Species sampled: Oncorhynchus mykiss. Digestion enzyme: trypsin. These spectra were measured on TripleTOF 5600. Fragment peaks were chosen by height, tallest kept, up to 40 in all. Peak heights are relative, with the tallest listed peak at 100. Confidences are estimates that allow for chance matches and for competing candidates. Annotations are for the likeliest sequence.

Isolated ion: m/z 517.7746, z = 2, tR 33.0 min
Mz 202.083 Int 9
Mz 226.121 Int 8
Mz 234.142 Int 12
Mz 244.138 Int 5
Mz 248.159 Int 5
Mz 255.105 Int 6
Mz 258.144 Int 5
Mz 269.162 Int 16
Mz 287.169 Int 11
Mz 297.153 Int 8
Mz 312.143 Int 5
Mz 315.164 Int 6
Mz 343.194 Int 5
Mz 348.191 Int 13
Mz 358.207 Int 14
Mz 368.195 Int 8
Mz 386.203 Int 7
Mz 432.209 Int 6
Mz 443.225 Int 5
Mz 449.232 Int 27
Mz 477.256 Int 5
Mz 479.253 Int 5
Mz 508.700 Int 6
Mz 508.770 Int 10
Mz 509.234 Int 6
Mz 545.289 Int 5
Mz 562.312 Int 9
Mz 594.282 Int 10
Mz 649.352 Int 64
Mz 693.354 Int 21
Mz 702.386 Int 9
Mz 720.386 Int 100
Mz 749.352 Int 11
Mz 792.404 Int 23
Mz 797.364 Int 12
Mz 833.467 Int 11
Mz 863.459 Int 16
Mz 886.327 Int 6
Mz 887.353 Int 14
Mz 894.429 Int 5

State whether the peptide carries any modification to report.
No modifications to list.

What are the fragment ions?
- 234.142: y(2) +SK
- 348.191: y(3) +N
- 449.232: y(4) +T
- 562.312: y(5) +I
- 649.352: y(6) +S
- 720.386: y(7) +A
- 833.467: y(8) +L
- 202.083: b(3) +GGS
- 315.164: b(4) +L
- 386.203: b(5) +A
- 432.209: y(4)-17
- 545.289: y(5)-17
- 702.386: y(7)-18
- 297.153: b(4)-18
- 368.195: b(5)-18
- 287.169: a(4)
- 358.207: a(5)
- 508.770: precursor-18^2+
- 258.144: int GSL

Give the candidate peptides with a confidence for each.
#1 GGSLASITNSK | firm

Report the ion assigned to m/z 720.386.
The peak at m/z 720.386 is the ion y(7), which here means the last 7 residues (ASITNSK), charge 1+.

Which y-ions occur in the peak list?
y2, y3, y4, y5, y6, y7 and y8.

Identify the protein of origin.
C-type lectin domain-containing protein (GSONMT00064360001, A0A060W1N4), residues 84 to 94.

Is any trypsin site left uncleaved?
None.